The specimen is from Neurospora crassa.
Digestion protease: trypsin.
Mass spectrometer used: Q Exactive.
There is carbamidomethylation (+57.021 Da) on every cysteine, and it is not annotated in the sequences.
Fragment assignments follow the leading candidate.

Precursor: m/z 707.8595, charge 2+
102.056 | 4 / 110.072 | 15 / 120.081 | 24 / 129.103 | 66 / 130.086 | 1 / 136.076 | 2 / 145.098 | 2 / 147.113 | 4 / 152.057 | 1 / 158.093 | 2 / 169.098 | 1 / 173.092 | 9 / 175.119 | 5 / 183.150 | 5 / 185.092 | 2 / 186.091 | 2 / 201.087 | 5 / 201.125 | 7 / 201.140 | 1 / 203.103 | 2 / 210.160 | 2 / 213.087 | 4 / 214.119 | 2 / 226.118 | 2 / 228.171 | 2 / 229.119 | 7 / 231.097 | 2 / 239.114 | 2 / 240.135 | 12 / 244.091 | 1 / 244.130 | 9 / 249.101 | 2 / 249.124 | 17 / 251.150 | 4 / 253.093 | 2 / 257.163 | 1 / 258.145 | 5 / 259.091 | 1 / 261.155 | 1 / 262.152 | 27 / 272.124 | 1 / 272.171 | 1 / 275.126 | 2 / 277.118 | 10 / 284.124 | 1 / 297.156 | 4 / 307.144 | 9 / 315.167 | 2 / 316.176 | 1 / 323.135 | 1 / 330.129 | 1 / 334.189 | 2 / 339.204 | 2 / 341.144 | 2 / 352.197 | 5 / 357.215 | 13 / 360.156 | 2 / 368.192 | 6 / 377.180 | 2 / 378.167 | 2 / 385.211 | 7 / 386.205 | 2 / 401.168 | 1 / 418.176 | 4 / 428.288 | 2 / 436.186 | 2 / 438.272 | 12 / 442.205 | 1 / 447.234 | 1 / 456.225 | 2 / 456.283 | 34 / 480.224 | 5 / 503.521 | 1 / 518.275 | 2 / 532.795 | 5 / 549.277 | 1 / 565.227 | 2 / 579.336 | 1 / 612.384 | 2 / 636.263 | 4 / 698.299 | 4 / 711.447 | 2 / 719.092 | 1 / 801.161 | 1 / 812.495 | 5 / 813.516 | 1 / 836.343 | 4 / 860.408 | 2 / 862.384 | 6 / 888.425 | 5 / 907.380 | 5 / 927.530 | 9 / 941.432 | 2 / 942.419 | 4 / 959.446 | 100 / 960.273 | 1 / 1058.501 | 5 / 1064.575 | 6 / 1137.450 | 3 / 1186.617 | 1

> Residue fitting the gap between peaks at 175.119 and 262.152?
Spacing 87.033 -> serine (S), residue mass 87.032.

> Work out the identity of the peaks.
y1 +R = 175.12; y2 +S = 262.15; y3 +D = 377.18; y8 = 862.38; y9 +P = 959.45; y9 2+ = 480.22; y10 +V = 1058.50; y11 +K = 1186.62; b2 +VE = 229.12; b3 +K = 357.22; b4 +V = 456.28; b7 2+ +PGG = 334.19; y1-NH3 = 158.09; y3-NH3 = 360.16; y9-H2O = 941.43; y9-NH3 = 942.42; b3-H2O = 339.20; b4-H2O = 438.27; a2 = 201.13; a4 = 428.29; internal-KV = 228.17; internal-EK-H2O = 240.14; internal-EK = 258.15; internal-PGGE = 341.14; imm. E = 102.06

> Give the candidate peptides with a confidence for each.
  VEKVPGGEIEDSR [confident]

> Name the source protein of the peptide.
T-complex protein 1 subunit gamma (NCU01843, F5HG81), residues 201 to 213.

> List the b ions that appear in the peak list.
b2, b3, b4 and b7.

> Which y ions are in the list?
y1, y2, y3, y8, y9, y10 and y11.

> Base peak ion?
Identity of m/z 959.446: y9 - the last 9 residues (PGGEIEDSR), charge 1+.